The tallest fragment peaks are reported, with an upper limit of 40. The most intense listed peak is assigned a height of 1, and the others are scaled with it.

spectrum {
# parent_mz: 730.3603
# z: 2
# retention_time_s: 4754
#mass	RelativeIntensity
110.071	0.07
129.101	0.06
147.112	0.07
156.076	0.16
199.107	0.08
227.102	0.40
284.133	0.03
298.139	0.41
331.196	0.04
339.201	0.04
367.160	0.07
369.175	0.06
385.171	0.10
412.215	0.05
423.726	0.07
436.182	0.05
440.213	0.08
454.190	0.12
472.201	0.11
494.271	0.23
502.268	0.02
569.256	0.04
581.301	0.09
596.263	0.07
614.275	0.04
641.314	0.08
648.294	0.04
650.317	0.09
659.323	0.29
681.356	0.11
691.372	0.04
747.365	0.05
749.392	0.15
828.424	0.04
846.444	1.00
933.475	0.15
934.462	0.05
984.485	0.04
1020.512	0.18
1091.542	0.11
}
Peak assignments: y1 +H (156.076); y2 +Q (284.133); y4 +PL (494.271); y5 +S (581.301); y7 +PA (749.392); y8 +P (846.444); y8++ (423.726); y9 +S (933.475); y10 +S (1020.512); y11 +A (1091.542); y13++ +PE (659.323); b4 (369.175); b5 +A (440.213); b7 +SS (614.275); y8-H2O (828.424); y13-H2O++ (650.317); b7-H2O (596.263); a5 (412.215); int. PE-CO (199.107); int. PE (227.102); int. APE (298.139); int. PLQ (339.201); int. PEAS (385.171); int. PEASS (472.201); int. PEASSP (569.256); Imm-H (110.071)
Possible sequences:
1) AAPEASSPPASPLQH - very high
PTMs: none
Formula: C63H98N18O22
Calculated mass: 1458.7103 Da
Matched intensity: 83%
Taxon: Homo sapiens
Neutral mass: 1458.706 Da

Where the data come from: Species sampled: Homo sapiens. Sample conditions: material: colorectal tissue, microdissected cells (FFPE); clinical group: normal mucosa. Fragmentation technique: HCD.